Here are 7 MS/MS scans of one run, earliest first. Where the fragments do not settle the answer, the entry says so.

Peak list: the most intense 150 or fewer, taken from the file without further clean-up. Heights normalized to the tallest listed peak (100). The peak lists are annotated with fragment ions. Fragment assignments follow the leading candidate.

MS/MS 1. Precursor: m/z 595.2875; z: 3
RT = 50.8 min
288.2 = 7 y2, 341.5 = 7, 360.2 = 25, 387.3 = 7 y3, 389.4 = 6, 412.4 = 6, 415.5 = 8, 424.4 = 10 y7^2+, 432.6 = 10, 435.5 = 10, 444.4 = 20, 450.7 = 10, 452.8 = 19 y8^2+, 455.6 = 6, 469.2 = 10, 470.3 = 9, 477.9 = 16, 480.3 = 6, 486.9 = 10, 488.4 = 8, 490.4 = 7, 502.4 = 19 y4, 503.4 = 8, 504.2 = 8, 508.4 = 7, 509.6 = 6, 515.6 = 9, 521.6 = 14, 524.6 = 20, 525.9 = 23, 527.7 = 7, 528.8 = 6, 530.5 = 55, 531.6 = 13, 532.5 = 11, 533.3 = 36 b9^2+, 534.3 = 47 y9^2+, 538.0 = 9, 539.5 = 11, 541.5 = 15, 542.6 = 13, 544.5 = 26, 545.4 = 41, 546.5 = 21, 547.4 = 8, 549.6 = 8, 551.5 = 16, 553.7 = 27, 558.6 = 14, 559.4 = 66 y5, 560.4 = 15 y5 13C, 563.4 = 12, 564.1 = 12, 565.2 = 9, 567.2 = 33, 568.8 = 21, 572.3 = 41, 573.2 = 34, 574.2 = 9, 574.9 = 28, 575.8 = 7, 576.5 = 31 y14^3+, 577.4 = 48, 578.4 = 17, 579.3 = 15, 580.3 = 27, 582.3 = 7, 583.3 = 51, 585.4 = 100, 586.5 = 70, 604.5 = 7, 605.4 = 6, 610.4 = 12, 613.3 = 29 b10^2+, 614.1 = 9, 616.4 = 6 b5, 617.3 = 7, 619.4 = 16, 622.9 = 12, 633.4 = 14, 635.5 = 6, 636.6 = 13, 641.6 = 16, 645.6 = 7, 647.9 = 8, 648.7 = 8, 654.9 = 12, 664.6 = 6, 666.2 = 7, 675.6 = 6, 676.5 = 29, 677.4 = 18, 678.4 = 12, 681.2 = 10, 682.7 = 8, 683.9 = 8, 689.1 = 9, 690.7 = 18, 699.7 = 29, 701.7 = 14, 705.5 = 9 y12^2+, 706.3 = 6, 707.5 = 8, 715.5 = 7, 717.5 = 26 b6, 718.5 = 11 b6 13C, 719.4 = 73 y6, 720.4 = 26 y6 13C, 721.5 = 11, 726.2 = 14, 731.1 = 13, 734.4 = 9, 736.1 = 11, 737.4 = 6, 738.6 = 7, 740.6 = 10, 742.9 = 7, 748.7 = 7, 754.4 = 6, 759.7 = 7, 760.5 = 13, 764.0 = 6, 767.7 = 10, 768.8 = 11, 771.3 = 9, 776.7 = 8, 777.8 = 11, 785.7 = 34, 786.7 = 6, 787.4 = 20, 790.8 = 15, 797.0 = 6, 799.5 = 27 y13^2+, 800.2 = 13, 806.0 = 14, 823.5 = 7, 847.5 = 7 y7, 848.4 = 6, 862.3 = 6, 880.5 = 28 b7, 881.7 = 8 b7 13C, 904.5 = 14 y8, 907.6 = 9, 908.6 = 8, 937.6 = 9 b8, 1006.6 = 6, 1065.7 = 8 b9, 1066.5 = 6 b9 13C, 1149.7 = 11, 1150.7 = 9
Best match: GEM[Carbamidomethyl]KITYGQC[Carbamidomethyl]GDVLR
ID confidence: 30%
Alternative assignments: GEMK[Carbamidomethyl]ITYGQC[Carbamidomethyl]GDVLR [20%]; [Carbamidomethyl]-GEMKITYGQC[Carbamidomethyl]GDVLR [15%]; GE[Carbamidomethyl]MKITYGQC[Carbamidomethyl]GDVLR [10%]

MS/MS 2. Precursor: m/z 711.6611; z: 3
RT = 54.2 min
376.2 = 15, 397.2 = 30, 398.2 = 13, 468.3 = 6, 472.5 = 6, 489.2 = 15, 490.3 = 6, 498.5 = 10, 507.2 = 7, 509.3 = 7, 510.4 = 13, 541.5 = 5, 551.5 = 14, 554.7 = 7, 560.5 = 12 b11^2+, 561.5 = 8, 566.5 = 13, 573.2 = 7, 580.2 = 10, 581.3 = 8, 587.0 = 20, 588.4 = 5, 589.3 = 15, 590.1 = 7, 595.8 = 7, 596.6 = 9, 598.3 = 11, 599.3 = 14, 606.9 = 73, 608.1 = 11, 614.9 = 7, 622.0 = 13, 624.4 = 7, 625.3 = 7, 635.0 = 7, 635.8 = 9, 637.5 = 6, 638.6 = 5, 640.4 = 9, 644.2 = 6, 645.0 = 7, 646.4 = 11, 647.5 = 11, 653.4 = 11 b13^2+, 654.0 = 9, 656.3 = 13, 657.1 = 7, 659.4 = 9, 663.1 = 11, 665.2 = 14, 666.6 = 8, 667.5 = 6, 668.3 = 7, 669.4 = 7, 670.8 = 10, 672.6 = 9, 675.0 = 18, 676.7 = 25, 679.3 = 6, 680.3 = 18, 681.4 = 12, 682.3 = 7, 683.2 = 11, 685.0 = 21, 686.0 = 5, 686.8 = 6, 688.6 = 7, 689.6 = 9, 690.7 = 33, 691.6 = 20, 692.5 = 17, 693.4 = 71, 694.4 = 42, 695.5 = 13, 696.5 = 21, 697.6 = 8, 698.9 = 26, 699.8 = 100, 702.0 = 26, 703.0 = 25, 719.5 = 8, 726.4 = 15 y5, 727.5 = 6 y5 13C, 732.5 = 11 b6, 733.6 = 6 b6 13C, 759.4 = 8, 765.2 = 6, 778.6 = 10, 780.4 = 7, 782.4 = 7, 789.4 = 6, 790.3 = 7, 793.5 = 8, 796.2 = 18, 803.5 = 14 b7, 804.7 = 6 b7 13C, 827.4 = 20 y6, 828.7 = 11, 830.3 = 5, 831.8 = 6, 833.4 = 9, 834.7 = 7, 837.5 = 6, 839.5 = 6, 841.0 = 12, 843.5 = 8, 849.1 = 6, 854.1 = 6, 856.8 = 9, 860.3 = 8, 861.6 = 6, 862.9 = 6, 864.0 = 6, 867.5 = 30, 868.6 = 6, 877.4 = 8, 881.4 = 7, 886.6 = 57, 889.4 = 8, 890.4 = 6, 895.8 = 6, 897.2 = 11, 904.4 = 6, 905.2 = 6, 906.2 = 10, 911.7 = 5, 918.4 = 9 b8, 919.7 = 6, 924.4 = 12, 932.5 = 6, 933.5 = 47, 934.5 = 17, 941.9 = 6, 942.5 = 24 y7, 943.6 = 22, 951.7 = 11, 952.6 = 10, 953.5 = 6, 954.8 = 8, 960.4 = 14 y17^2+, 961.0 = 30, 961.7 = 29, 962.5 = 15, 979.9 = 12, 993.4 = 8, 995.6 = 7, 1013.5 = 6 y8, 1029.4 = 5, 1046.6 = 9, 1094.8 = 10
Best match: VIDKYLADGGSADTC[Carbamidomethyl]DEFR isolated at M+1
ID confidence: 99%
Chemical formula: C90H138N24O34S; Matched intensity: 8%; Cleavages seen: 8 of 18; Protein's organism: Mus musculus; Stretches of unproven order: V1-I2, D3-L6, G9-S11, C15-R19

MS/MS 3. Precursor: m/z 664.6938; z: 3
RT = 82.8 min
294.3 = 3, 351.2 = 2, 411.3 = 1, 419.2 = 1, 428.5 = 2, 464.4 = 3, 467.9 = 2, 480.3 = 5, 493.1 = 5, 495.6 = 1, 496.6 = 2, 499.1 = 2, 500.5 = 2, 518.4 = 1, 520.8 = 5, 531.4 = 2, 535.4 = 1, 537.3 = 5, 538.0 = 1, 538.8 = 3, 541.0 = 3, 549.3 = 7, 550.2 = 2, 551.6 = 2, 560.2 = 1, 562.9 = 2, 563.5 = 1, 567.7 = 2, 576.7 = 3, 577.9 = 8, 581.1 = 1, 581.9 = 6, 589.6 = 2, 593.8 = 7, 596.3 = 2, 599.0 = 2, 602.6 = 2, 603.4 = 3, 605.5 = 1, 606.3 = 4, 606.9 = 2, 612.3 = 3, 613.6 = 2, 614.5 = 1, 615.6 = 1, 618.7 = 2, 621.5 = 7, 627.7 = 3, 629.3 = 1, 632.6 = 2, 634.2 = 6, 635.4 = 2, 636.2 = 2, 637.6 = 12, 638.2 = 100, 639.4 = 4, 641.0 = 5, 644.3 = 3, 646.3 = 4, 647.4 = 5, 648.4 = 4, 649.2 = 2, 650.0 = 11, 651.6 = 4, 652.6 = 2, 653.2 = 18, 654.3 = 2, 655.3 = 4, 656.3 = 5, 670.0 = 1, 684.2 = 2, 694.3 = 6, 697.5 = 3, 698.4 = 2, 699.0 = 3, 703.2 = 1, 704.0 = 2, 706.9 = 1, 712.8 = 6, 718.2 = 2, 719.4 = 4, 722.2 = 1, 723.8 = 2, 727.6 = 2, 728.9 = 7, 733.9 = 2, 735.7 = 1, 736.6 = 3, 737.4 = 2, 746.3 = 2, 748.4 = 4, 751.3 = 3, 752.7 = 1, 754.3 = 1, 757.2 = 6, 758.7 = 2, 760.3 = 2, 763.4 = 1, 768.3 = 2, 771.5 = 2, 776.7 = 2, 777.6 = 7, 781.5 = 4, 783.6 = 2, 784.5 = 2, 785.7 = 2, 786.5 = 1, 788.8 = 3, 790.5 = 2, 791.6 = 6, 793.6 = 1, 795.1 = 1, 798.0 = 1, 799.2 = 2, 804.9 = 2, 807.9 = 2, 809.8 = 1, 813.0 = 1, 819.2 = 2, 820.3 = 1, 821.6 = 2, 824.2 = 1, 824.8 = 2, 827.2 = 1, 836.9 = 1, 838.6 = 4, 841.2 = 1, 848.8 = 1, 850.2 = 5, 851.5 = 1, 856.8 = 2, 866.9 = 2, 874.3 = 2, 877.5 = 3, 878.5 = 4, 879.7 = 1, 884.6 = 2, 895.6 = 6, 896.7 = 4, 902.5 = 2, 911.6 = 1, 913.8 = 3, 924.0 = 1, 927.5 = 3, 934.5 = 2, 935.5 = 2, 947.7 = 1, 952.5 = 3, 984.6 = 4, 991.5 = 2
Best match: not identified

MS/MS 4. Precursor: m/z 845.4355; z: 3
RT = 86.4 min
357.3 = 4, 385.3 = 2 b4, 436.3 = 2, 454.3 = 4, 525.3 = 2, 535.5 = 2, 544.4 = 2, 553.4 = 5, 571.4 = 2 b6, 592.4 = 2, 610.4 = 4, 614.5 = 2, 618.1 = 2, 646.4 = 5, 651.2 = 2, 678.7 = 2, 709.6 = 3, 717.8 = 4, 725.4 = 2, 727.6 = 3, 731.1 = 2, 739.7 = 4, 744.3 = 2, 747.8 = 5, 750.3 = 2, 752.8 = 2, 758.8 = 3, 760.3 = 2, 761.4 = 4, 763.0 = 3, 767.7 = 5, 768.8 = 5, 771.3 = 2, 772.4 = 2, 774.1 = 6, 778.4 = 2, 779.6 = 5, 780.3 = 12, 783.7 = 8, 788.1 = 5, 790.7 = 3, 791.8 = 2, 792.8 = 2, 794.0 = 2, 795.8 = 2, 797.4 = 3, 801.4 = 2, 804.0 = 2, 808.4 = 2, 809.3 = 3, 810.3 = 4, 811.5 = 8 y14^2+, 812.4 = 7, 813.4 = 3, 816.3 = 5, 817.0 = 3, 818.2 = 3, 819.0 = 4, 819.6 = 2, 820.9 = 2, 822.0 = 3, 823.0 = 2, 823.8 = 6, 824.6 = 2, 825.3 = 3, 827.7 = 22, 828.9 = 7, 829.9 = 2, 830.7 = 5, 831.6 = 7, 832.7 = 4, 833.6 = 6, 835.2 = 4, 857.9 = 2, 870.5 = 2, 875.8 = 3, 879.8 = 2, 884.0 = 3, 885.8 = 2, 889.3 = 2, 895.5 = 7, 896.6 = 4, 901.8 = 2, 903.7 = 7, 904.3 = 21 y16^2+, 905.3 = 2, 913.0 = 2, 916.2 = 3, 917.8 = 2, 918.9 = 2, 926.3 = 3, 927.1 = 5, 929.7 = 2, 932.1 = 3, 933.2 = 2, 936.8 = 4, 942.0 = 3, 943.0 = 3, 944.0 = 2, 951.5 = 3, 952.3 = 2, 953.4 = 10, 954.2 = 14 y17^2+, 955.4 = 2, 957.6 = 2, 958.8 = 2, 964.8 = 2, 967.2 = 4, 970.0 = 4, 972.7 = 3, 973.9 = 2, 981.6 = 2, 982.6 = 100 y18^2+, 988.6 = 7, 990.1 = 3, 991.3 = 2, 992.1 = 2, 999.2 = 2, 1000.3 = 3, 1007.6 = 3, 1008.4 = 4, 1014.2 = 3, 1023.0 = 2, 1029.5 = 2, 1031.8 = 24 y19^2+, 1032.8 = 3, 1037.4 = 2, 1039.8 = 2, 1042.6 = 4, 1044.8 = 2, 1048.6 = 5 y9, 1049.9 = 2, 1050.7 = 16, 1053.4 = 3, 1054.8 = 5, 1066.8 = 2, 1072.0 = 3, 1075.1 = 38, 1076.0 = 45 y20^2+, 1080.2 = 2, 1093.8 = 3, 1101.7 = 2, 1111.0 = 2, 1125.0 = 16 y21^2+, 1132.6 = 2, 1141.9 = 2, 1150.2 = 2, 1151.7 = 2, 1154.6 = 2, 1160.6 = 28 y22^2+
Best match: LTAVSVGVQ[Deamidated]GSGWGWLGFNKEQGR
ID confidence: 80%
Alternative assignments: LTAVSVGVQGSGWGWLGFN[Deamidated]KEQGR [10%]; LTAVSVGVQGSGWGWLGFNKEQ[Deamidated]GR [5%]
Protein's organism: Mus musculus

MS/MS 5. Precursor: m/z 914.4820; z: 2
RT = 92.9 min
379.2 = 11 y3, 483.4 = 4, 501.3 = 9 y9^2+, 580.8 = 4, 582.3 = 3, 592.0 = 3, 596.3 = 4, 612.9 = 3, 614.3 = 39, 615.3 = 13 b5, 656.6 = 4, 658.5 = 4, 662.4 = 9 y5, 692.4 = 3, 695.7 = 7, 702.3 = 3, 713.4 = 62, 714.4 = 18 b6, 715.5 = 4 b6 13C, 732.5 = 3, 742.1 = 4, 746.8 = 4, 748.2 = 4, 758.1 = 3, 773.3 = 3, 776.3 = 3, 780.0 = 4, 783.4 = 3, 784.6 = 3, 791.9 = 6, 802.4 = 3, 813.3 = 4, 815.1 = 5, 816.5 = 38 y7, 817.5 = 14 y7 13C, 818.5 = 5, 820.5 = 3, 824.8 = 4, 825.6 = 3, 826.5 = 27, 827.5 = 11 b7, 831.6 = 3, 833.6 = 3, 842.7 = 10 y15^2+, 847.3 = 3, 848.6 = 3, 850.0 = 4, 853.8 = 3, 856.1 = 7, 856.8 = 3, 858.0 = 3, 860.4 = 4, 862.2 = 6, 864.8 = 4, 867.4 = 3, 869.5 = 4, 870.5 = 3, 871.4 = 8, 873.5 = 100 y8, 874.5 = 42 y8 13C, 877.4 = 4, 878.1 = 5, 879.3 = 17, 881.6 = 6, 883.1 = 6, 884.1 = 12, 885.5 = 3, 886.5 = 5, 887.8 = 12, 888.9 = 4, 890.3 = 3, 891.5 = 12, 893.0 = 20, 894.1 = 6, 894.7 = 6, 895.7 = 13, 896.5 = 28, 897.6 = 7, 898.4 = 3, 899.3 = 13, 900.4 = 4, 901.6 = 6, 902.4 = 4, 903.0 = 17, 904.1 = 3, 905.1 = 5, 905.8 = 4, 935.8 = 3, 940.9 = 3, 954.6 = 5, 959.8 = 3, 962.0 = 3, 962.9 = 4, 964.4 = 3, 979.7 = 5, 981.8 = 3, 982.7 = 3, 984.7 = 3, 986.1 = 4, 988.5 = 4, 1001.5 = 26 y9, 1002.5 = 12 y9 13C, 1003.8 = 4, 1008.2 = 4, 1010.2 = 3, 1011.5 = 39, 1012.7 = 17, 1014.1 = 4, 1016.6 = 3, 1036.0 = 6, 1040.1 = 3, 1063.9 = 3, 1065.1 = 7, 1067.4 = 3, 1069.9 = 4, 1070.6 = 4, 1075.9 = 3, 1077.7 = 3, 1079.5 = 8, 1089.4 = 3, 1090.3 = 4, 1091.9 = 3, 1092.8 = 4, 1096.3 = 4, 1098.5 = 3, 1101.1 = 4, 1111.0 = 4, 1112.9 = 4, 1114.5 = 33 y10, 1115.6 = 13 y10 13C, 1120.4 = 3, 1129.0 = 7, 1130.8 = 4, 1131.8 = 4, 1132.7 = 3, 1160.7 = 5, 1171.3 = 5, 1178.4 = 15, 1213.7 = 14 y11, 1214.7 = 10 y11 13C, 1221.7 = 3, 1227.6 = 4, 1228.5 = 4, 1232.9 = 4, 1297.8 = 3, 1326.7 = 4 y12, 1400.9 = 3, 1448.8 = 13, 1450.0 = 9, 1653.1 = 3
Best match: [Carbamyl]-TTQQIVLQGPGPWGFR
ID confidence: 90%
Chemical formula: C83H126N24O23; Matched intensity: 32%; Cleavages seen: 9 of 15; Protein's organism: Mus musculus; Stretches of unproven order: T2-Q4, P10-G11, P12-W13, G14-R16

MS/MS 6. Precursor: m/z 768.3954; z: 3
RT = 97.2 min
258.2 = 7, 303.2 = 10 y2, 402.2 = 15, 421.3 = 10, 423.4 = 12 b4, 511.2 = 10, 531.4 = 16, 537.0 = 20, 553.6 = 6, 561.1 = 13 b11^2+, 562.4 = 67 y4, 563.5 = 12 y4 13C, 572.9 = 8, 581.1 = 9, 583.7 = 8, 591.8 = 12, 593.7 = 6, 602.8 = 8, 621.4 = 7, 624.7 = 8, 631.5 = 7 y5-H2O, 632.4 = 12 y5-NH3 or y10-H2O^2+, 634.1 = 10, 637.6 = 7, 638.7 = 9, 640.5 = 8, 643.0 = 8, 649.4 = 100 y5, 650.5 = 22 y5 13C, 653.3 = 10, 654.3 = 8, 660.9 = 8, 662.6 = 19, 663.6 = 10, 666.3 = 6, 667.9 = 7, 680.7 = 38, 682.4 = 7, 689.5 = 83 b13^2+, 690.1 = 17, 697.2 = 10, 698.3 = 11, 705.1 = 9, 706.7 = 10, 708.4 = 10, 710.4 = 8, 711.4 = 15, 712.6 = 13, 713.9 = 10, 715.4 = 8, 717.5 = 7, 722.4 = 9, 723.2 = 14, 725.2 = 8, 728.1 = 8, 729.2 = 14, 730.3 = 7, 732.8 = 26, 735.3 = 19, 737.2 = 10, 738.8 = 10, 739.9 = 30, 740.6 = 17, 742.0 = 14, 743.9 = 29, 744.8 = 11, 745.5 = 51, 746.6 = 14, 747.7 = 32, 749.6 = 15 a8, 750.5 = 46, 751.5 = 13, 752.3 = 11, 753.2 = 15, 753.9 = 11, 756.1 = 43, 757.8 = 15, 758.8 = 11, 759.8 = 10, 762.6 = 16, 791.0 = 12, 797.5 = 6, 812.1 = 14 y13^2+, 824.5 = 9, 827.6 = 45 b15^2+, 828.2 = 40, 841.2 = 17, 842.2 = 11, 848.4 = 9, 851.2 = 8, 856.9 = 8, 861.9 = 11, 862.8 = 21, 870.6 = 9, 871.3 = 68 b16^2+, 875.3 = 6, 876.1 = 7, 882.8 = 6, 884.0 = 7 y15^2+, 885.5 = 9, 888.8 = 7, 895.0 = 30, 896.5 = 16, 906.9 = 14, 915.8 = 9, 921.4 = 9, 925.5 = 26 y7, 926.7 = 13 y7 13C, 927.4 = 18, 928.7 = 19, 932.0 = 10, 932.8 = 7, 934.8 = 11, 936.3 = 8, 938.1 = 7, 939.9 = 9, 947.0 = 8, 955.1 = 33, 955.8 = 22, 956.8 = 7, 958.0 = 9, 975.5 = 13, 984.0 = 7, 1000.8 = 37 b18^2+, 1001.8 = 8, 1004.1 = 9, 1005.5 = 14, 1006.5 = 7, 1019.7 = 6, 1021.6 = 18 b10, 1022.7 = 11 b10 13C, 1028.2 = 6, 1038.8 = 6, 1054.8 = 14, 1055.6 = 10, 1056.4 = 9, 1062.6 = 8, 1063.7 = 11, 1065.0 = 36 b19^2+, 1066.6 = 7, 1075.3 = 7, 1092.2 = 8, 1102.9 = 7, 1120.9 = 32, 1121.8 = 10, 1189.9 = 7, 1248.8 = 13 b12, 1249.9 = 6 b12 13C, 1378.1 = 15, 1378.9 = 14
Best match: VPLILGSPEDVQEYLSC[Carbamidomethyl]VQR isolated at M+1
ID confidence: 90%
Chemical formula: C101H164N26O33S; Matched intensity: 28%; Cleavages seen: 11 of 19; Protein's organism: Mus musculus; Stretches of unproven order: V1-I4, G6-S7, P8-D10, Y14-L15, C17-V18

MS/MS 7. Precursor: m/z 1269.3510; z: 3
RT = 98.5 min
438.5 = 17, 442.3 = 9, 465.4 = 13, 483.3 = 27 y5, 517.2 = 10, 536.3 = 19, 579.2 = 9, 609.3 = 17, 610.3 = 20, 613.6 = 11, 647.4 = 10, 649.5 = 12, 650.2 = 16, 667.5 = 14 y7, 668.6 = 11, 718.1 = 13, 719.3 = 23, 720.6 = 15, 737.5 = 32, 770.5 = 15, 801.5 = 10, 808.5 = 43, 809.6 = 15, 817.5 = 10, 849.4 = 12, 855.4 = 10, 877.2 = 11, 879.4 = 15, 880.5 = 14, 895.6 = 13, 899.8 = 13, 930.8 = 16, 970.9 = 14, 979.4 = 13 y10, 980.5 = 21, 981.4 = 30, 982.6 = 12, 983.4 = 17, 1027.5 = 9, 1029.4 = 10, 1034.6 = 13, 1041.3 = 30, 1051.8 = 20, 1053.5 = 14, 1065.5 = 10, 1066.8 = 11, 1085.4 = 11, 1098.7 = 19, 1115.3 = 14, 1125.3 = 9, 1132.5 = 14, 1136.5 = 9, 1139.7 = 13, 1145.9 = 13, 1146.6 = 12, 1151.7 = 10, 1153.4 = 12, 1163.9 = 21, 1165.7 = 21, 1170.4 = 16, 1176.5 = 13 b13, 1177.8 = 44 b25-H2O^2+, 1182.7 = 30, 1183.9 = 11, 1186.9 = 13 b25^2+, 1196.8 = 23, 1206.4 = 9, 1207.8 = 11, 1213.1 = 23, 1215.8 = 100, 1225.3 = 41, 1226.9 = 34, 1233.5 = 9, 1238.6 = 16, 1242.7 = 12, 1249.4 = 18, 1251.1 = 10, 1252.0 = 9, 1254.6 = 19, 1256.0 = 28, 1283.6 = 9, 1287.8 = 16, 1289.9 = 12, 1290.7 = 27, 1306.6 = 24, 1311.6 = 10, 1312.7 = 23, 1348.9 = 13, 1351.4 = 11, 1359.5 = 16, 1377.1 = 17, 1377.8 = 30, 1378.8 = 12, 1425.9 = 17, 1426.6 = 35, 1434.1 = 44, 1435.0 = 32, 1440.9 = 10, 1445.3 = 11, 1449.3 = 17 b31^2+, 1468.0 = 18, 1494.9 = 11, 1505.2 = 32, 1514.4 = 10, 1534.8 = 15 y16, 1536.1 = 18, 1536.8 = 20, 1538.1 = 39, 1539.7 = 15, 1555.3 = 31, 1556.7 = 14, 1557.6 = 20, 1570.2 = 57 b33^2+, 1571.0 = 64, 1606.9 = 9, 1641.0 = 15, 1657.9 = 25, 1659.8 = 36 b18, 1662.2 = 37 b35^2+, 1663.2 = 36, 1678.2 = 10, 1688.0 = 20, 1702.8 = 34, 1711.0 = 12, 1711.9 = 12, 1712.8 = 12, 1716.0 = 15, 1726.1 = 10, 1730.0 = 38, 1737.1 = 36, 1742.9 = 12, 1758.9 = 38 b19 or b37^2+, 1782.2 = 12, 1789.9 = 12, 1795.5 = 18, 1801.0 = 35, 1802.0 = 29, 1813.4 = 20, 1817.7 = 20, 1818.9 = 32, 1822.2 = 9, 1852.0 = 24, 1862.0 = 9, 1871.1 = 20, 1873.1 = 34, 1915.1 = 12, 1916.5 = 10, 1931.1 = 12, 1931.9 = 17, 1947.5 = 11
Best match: LPPGVDPAAVTSALSPEGVLSIQATPASAQAQLPSPPAAK isolated at M+1
ID confidence: 50%
Alternative assignments: LPPGVDPAAVTSALSPEGVLSIQATPASAQAQ[Deamidated]LPSPPAAK [10%]; LPPGVDPAAVTSALSPEGVLSIQ[Deamidated]ATPASAQAQLPSPPAAK [10%]

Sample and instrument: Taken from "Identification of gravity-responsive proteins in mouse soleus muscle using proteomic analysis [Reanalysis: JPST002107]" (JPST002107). The specimen is from Mus musculus. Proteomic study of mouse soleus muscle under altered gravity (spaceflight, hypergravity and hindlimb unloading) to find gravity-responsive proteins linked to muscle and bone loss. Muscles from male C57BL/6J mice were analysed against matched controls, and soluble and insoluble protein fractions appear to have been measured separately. Protein cleavage by trypsin. Instrument: LTQ Orbitrap Elite (fragmentation by CID). Fragment masses are of low resolution, good to about 0.5 m/z.